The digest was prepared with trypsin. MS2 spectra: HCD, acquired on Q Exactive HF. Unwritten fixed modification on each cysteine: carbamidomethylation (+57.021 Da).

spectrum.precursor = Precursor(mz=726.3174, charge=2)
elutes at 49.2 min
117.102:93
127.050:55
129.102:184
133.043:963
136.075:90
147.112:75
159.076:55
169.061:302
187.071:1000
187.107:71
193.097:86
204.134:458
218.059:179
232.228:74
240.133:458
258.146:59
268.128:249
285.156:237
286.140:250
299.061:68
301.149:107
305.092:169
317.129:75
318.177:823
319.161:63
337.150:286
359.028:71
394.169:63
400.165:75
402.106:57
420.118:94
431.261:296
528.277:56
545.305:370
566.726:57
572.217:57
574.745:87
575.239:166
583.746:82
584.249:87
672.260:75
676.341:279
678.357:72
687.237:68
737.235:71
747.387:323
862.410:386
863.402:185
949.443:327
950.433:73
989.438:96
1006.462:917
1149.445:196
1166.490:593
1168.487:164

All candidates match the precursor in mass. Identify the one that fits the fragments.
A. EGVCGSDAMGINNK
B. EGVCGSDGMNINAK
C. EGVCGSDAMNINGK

C, peptide EGVCGSDAMNINGK. For the b and y ions, the match counts are 11 for A, 9 for B and 14 for C.

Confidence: 99%
Annotation: 129.102 -> y1-H2O, 133.043 -> imm. C(cam), 147.112 -> y1, 159.076 -> a2, 169.061 -> b2-H2O, 187.071 -> b2, 187.107 -> y2-NH3, 204.134 -> y2, 218.059 -> CG internal, 258.146 -> a3, 268.128 -> b3-H2O, 285.156 -> ING internal, 286.140 -> b3, 301.149 -> y3-NH3, 305.092 -> CGS internal, 317.129 -> GVC internal, 318.177 -> y3, 420.118 -> CGSD internal, 431.261 -> y4, 528.277 -> y5-NH3, 545.305 -> y5, 572.217 -> b6-H2O, 574.745 -> y11-H2O++, 575.239 -> y11-NH3++, 583.746 -> y11++, 584.249 -> y11++ iso1, 676.341 -> y6, 687.237 -> b7-H2O, 747.387 -> y7, 862.410 -> y8, 949.443 -> y9, 989.438 -> y10-NH3, 1006.462 -> y10, 1166.490 -> y11